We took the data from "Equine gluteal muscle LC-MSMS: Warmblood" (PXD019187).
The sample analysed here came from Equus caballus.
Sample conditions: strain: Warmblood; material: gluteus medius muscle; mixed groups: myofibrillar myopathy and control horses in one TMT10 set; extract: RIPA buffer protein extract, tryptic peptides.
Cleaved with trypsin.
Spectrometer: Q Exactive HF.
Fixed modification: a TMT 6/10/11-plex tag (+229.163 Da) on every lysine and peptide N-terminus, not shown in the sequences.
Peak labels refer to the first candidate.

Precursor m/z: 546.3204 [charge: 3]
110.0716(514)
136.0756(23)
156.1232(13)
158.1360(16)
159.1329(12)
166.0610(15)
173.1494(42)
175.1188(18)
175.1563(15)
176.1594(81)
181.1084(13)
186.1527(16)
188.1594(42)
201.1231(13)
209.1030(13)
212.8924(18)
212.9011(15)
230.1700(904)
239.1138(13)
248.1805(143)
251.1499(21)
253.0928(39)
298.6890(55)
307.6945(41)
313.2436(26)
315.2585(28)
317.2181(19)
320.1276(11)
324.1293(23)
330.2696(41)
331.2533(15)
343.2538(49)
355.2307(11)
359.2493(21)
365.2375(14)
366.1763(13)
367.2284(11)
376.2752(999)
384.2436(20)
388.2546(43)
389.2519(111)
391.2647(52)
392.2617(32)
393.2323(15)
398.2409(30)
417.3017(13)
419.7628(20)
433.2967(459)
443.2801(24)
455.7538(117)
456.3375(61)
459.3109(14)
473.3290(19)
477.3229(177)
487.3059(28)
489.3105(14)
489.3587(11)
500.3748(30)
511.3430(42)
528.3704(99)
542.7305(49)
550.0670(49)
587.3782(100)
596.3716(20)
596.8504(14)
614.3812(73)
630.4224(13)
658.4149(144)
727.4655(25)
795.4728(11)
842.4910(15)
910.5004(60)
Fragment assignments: y_1 +K 376.2752, y_2 +T 477.3229, y_3 +H 614.3812, y_3^2 307.6945, y_4 +I 727.4655, y_5 +D 842.4910, b_1 +I 343.2538, b_2 +L 456.3375, b_3 +M 587.3782, b_4 +A 658.4149, b_5 +H 795.4728, b_5^2 398.2409, b_6 +D 910.5004, b_6^2 455.7538, y_1-NH3 359.2493, y_2-H2O 459.3109, y_3-H2O 596.3716, y_3-H2O^2 298.6890, y_4-H2O^2 355.2307, a_1 315.2585, a_4 630.4224, internal AH-CO 181.1084, internal AH 209.1030, internal HT 239.1138, internal IH 251.1499, internal HD 253.0928, internal AHD 324.1293, internal HDI 366.1763, H immonium 110.0716, intact tag 230.1700
Sequences that fit:
#1 ILMAHDIHTK | 99%
Share of listed intensity explained: 67% | Backbone bonds with an ion: 9 of 9 | From protein: N-acetyltaurine hydrolase (PTER, A0A3Q2GT70) | Position in protein: 293-302 | Species: Equus caballus | Neutral mass: 1635.939 Da | Stretches of unproven order: none